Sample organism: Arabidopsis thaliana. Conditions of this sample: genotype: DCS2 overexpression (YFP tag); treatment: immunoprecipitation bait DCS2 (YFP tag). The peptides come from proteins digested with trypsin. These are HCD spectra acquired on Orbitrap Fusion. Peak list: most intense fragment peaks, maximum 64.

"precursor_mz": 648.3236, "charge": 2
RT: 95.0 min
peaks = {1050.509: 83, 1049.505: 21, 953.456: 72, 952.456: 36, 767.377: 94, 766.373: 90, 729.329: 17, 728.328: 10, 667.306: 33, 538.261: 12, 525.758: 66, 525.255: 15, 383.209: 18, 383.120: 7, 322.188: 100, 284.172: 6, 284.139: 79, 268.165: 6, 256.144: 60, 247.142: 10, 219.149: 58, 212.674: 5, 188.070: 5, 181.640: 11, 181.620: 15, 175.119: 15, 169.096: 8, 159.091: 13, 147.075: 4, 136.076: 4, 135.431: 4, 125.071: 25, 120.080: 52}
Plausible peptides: {"FVPWVETDFR": 0.99}
Mods: none | Theoretical neutral mass: 1294.6346 Da | Precursor mass error: -1.5 ppm | Precursor neutral mass: 1294.633 Da | Termini: one end was not made by the enzyme | Order not fixed by the main ion series: F1-V2, T7-D8
What each peak is:
| m/z | ion |
|---|---|
| 322.188 | y_2+ |
| 766.373 | y_6+ |
| 284.139 | PW internal |
| 256.144 | PW-CO internal |
| 219.149 | a_2+ |
| 120.080 | imm F |
| 952.456 | y_7+ |
| 667.306 | y_5+ |
| 1049.505 | y_8+ |
| 383.209 | VPW internal |
| 525.255 | y_8++ |
| 175.119 | y_1+ |
| 159.091 | imm W |
| 538.261 | y_4+ |
| 247.142 | b_2+ |
| 728.328 | PWVETD internal |